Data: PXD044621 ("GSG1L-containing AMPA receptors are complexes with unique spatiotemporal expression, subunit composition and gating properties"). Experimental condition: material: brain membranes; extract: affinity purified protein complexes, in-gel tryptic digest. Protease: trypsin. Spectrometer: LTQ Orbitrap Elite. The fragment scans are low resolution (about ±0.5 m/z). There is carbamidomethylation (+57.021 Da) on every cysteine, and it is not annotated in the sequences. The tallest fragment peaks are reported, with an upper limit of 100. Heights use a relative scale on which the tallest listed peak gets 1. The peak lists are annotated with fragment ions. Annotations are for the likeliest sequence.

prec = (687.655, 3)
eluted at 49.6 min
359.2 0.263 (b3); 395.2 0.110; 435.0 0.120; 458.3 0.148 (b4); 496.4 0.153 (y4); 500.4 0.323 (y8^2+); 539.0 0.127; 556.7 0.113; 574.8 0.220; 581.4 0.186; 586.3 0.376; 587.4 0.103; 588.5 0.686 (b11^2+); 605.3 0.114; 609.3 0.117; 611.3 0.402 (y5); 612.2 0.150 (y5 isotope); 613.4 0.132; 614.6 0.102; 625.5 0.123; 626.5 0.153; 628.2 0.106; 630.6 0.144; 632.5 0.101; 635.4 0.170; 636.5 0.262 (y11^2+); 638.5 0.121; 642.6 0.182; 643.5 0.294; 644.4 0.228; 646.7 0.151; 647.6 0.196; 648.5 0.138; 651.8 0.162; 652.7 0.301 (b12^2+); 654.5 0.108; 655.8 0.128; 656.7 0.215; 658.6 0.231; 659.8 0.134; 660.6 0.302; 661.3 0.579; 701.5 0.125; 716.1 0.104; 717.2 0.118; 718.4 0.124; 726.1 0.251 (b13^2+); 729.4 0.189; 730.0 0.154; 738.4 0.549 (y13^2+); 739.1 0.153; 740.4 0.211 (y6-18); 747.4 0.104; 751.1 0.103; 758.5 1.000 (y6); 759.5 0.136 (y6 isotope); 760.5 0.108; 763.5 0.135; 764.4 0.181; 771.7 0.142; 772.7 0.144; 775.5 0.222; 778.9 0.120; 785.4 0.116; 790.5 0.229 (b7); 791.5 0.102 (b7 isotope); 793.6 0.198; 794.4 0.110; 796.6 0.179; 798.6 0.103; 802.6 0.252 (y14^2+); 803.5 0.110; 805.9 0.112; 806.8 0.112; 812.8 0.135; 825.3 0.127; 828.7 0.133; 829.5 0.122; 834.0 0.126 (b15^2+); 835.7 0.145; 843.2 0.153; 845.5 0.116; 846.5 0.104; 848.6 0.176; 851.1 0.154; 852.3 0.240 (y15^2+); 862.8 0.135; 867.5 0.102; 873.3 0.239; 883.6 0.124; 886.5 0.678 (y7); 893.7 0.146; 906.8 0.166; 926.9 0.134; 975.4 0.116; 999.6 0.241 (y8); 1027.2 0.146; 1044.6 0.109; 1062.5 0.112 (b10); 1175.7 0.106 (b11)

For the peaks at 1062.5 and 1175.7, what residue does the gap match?
That is a gap of 113.2, so it matches leucine or isoleucine (L/I) (residue mass 113.1).

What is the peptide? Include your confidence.
MVQVQGM[Oxidation]TGNIQFDTYGR [very strong]

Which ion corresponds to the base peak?
m/z 758.5 corresponds to y6, i.e. the last 6 residues (FDTYGR), charge 1+.